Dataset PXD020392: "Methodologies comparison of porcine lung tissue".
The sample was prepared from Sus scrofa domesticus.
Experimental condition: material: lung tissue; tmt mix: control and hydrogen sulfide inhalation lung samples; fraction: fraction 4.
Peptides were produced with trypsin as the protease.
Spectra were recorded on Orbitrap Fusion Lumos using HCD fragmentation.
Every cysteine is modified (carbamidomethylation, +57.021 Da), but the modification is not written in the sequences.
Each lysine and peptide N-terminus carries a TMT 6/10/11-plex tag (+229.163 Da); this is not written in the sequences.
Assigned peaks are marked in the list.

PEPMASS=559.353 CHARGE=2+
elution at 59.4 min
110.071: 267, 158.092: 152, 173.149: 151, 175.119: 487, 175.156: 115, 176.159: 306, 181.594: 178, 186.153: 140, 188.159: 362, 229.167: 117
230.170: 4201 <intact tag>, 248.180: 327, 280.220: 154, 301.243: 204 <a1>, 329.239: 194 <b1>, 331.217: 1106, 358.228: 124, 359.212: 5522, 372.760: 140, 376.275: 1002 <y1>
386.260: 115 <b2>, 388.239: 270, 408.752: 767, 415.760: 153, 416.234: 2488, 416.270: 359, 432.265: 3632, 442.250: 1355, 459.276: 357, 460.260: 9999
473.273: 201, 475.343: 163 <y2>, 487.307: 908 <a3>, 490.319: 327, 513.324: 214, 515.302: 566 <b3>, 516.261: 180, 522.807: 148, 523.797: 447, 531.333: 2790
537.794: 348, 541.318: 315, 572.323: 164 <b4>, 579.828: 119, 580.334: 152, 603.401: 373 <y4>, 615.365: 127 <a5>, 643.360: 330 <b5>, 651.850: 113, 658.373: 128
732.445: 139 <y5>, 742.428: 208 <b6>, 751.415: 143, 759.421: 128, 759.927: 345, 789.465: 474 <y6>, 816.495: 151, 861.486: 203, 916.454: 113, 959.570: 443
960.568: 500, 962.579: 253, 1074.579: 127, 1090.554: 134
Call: VGEGAVK
Probability correct: 0.90
Modified residues: only the fixed ones; Cleavages seen: 6 of 6; Measured neutral mass: 1116.691 Da; Order not shown by the fragments: none